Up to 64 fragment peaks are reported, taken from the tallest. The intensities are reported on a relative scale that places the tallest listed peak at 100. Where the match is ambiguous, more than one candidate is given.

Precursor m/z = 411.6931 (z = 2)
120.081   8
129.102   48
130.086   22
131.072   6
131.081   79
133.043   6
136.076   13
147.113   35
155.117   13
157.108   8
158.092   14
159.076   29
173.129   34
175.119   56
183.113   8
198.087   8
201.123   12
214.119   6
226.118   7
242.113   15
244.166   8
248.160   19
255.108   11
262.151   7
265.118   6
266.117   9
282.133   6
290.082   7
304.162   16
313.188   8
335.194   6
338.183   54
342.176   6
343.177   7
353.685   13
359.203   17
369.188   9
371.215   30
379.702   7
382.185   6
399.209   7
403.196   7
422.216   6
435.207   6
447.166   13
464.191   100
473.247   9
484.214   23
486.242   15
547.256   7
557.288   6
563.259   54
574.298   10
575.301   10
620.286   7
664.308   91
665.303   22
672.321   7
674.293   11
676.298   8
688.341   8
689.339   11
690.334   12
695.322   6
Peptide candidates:
- SATVC[Carbamidomethyl]ER - 98%
Theoretical neutral mass: 821.3702 Da; Precursor error: +1.8 ppm; Backbone bonds with an ion: 5 of 6; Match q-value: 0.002; Order taken from the database: S1-A2
Assignments: 175.119 y(1); 304.162 y(2); 464.191 y(3); 563.259 y(4); 282.133 y(4)^2; 664.308 y(5); 159.076 b(2); 157.108 y(1)-18; 158.092 y(1)-17; 447.166 y(3)-17; 242.113 b(3)-18; 131.081 a(2); 173.129 internal TV-28; 183.113 internal TV-18; 201.123 internal TV; 290.082 internal C[Carbamidomethyl]E; 133.043 imm. C(cam)
Probably mixed in: MNTNPSR, charge 2, m/z 410.19; its peaks: 262.151 y(2); 359.203 y(3); 473.247 y(4); 574.298 y(5); 688.341 y(6)

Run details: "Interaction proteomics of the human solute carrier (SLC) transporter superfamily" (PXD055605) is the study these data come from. The sample was taken from Homo sapiens. Affinity purification–mass spectrometry map of protein interactors for about 400 human solute carrier transporters, each expressed as a doxycycline-inducible strep-HA-tagged bait in HEK 293 cells. This subset holds two biological replicate pulldowns of a single bait, SLC15A3. Conditions of this sample: strain: HEK 293 Jump In T-REx; material: cells; genotype: overexpression of strep-HA-tagged SLC15A3; treatment: doxycycline induction; dose: 1 µg/mL doxycycline; time: 24 h induction; medium: high-glucose DMEM with 10% FBS; extract: StrepTactin affinity purification. The protease here was trypsin. Mass spectrometer Q Exactive, fragmentation HCD.